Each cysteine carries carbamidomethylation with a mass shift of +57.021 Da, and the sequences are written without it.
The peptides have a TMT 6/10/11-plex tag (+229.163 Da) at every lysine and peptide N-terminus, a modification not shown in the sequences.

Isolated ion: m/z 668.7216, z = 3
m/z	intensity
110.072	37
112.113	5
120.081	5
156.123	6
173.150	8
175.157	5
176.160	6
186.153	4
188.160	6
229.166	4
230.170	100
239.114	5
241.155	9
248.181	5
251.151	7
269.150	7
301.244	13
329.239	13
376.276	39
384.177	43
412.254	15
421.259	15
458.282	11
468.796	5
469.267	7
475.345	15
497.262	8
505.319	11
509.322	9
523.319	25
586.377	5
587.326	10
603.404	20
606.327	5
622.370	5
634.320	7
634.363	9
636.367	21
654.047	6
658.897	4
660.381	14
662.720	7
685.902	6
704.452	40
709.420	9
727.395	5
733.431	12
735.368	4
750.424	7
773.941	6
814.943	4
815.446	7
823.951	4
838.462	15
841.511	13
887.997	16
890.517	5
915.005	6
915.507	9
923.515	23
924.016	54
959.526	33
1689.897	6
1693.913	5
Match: VEETKPEVEEK
Confidence: near certain, 99%
PTMs: only the fixed ones
Calculated mass: 2003.1395 Da
Precursor error: +1.7 ppm
Protein: G3BP stress granule assembly factor 2b (G3BP2, A0A669B1X8)
Organism: Oreochromis niloticus
Neutral mass: 2003.143 Da
Order not shown by the fragments: P6-E7
Explained peaks: y1 (376.276), y2 (505.319), y3 (634.363), y4 (733.431), y6 (959.526), y7^2 (658.897), y8^2 (709.420), y9^2 (773.941), y10^2 (838.462), b1 (329.239), b2 (458.282), b3 (587.326), b5^2 (523.319), b7^2 (636.367), b8^2 (685.902), b9^2 (750.424), b10^2 (814.943), a1 (301.244), prec-H2O^3 (662.720), intact tag (230.170), b10^2 13C (815.446)

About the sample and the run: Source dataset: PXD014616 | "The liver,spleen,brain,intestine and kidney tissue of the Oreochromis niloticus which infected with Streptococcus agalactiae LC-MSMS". Sample: Oreochromis niloticus niloticus. Recorded for this sample: fraction: 5. For digestion, trypsin was used. Instrument: Q Exactive, HCD.